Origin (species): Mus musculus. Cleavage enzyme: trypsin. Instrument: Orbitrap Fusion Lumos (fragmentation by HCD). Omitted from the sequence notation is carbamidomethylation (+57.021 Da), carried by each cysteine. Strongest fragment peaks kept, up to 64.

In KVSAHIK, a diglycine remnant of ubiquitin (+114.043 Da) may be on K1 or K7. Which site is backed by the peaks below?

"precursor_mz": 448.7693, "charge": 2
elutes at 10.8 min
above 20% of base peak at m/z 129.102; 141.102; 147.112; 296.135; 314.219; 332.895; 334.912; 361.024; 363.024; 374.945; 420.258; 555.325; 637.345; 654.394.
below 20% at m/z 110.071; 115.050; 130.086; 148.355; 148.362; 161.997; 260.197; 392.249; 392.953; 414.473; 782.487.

The site of modification is K1; the peptide is K[+114.0429]VSAHIK. Modification at K1 explains y1 at 147.112, y5 at 555.325 and y6 at 654.394; modification at K7 does not.

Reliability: 98%
Peak annotations: y5 = 555.325 | y1 = 147.112 | y1-H2O = 129.102 | y6 = 654.394 | a2 = 314.219 | internal SAH = 296.135 | b5 = 637.345 | Imm-H = 110.071 | y2 = 260.197 | y1-NH3 = 130.086